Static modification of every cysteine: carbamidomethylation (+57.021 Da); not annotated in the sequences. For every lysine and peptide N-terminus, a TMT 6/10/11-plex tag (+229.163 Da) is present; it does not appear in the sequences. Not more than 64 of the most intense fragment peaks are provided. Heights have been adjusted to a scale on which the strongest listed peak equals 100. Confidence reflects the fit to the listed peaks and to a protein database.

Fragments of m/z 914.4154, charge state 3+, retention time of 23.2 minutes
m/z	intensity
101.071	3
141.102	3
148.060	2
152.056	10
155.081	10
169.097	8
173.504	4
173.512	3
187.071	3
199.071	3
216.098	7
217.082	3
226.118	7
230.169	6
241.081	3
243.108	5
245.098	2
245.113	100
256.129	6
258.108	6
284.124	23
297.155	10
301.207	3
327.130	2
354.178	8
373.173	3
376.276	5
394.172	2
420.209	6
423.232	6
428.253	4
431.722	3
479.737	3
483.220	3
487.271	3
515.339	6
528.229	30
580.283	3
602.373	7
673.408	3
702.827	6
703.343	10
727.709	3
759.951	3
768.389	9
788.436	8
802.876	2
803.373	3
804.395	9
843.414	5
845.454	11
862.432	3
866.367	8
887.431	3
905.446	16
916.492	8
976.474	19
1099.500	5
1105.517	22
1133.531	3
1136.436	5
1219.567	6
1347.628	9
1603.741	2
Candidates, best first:
#1 EQSETTAEGGQGQAQEGPAQPGEPE [0.99]
Modifications: only the fixed ones; Chemical formula: C108[13C]4H174N31[15N]O48; Calculated monoisotopic mass: 2740.2263 Da; Mass error: -0.7 ppm; Matched intensity: 67%; Cleavages seen: 12 of 24; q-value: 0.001; From protein: Ras and Rab interactor 1 (RIN1, Q13671); Position in protein: 750-774; Species: Homo sapiens; Cleavage: one end was not made by the enzyme
Fragment ions: 148.060 y1; 245.113 y2; 528.229 y5; 487.271 b2; 703.343 b4; 804.395 b5; 905.446 b6; 976.474 b7; 1105.517 b8; 1219.567 b10; 1347.628 b11; 1603.741 b14; 887.431 b6-H2O; 141.102 internal PA-CO; 155.081 internal GP; 169.097 internal PA; 187.071 internal EG; 199.071 internal SE-H2O; 216.098 internal QS; 217.082 internal SE; 226.118 internal QP; 243.108 internal GGQ; 258.108 internal QE; 284.124 internal EGP; 297.155 internal PAQ; 354.178 internal GPAQ; 101.071 Q immonium; 230.169 tag ion

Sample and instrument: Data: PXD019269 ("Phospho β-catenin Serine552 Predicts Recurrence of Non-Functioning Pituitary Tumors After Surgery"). Organism(s): Homo sapiens. The protease here was trypsin. Data were collected with HCD fragmentation on LTQ Orbitrap.